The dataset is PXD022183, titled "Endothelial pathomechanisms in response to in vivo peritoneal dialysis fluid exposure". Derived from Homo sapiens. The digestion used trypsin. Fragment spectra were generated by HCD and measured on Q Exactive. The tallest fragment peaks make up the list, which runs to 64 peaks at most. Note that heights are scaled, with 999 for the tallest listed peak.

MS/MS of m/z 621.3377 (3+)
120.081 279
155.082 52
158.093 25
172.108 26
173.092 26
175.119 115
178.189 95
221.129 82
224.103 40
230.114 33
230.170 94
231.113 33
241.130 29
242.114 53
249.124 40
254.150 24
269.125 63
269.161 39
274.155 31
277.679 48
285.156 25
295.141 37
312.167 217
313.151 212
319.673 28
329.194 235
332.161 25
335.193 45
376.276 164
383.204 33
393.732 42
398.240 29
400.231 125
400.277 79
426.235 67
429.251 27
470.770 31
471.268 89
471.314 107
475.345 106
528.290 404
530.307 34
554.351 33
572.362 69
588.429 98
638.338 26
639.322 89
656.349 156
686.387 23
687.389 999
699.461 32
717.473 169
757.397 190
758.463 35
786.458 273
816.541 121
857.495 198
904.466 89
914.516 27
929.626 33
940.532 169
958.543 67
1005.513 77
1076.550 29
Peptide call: [+229.1629]-GLATDVATFTQGAAPGR
Match probability: 0.99
Alternative assignments: none
Mods: a TMT 6/10/11-plex tag on the N-terminus; Molecular formula: C78[13C]4H133N22[15N]O26; Share of listed intensity explained: 71%; Bonds covered: 14 of 16; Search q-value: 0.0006; Source protein: Perilipin-4 (PLIN4, Q96Q06); Protein positions: 1115-1131; Taxon: Homo sapiens; Observed mass: 1860.991 Da; Order not shown by the fragments: G1-L2, P15-G16
Peak identities:
* 175.119 = y1
* 329.194 = y3
* 400.231 = y4
* 471.268 = y5
* 528.290 = y6
* 656.349 = y7
* 757.397 = y8
* 904.466 = y9
* 1005.513 = y10
* 1076.550 = y11
* 400.277 = b2
* 471.314 = b3
* 572.362 = b4
* 687.389 = b5
* 786.458 = b6
* 857.495 = b7
* 958.543 = b8
* 158.093 = y1-NH3
* 312.167 = y3-NH3
* 383.204 = y4-NH3
* 639.322 = y7-NH3
* 554.351 = b4-H2O
* 940.532 = b8-H2O
* 758.463 = a6
* 155.082 = internal-PG
* 173.092 = internal-AT
* 221.129 = internal-TF-CO
* 230.114 = internal-TQ
* 231.113 = internal-TF-H2O
* 249.124 = internal-TF
* 120.081 = imm F
* 230.170 = cleaved tag